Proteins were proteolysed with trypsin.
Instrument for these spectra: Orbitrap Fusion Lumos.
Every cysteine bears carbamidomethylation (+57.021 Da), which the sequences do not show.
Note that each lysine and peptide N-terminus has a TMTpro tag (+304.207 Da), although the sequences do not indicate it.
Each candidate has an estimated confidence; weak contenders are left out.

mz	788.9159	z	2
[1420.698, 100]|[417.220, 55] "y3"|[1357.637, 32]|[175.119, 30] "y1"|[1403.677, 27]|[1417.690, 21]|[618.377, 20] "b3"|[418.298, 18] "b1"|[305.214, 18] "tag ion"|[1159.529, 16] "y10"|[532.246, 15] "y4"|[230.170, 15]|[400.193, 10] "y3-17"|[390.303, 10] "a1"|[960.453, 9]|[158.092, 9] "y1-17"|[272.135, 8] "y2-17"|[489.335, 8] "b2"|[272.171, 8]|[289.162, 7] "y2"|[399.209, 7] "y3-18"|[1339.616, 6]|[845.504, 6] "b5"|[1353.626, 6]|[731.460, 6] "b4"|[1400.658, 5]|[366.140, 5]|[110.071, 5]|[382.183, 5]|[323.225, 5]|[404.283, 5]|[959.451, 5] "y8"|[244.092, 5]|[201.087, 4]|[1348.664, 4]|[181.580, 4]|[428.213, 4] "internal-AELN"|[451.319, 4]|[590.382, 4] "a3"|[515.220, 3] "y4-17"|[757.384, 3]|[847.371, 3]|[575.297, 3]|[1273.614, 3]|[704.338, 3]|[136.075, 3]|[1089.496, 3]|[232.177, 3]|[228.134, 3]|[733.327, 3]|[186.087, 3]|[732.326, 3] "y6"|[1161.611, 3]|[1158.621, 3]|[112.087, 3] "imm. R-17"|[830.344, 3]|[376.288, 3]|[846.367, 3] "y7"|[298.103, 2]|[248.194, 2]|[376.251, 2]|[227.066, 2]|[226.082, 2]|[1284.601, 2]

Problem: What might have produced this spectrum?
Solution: LAELNAEDQNR
Certainty: high, 99%

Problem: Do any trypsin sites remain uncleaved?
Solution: It has none.

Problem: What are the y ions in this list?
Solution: y1, y2, y3, y4, y6, y7, y8 and y10.

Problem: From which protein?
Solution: Cyclin-dependent kinase inhibitor 1C (Cdkn1c, P49919), residues 52 to 62.